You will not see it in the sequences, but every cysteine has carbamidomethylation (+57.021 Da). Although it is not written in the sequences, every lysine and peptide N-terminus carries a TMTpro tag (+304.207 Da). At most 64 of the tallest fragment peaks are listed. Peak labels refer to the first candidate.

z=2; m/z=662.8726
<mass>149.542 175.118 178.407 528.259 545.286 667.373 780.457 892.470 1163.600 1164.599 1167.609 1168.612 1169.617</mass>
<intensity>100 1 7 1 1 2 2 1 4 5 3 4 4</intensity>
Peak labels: 175.118 (y1+ +R), 545.286 (y4+ +PCL), 892.470 (y7+ +SFL), 667.373 (b3+ +QSF), 780.457 (b4+ +L), 528.259 (y4-NH3+)
Candidate sequences:
1. QSFLPCLR | high
Matched intensity: 6% | Bond coverage: 4 of 7 | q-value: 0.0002 | From protein: Kinesin-like protein KIF18B (KIF18B, Q86Y91) | Position in protein: 652-659 | Protein's organism: Homo sapiens

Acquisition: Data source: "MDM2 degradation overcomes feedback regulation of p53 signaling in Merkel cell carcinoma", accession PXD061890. The sample was obtained from Homo sapiens. Cells lysed in 8 M urea/EPPS, reduced (TCEP), alkylated (iodoacetamide), methanol-chloroform precipitated, trypsin digested, TMT labelled and fractionated; analysed on Orbitrap Fusion Lumos. The proteins underwent trypsin digestion. MS instrument: Orbitrap Fusion Lumos | fragmentation: HCD.